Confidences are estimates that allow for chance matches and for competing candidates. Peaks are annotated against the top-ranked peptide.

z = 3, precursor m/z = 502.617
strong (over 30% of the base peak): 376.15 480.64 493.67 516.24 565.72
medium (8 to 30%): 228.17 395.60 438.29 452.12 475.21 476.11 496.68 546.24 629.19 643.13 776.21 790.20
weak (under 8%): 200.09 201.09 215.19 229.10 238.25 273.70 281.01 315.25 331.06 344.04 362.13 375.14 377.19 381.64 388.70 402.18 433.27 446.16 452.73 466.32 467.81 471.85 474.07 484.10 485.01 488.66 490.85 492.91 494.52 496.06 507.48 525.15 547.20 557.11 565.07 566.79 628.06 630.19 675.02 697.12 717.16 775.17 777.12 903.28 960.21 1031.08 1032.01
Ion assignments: 376.15 = y1+ | 475.21 = y2+ | 546.24 = y3+ | 395.60 = y5++ | 480.64 = b6++ | 516.24 = b7++ | 565.72 = b8++ | 496.68 = p-H2O+++ | 377.19 = y1+ isotope | 547.20 = y3+ isotope
Candidate: [+229.1629]-DVWSNEAVK[+229.1629]
Confidence: 0.99
Mods: a TMT 6/10/11-plex tag on the N-terminus and a TMT 6/10/11-plex tag on K9
Elemental formula: C62[13C]8H110N14[15N]2O20
Theoretical neutral mass: 1504.8291 Da
Cleavages seen: 4 of 8
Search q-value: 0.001
From protein: UBX domain-containing protein 7 (Ubxn7, Q6P5G6)
Location: 164-172
Order not fixed by the main ion series: D1-S4, N5-E6

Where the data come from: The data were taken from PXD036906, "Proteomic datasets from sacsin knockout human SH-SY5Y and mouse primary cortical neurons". The sample material stems from Mus musculus. Enzymatic digestion was performed using trypsin. Fragmentation technique: CID. MS2 resolution: low (0.5 m/z tolerance).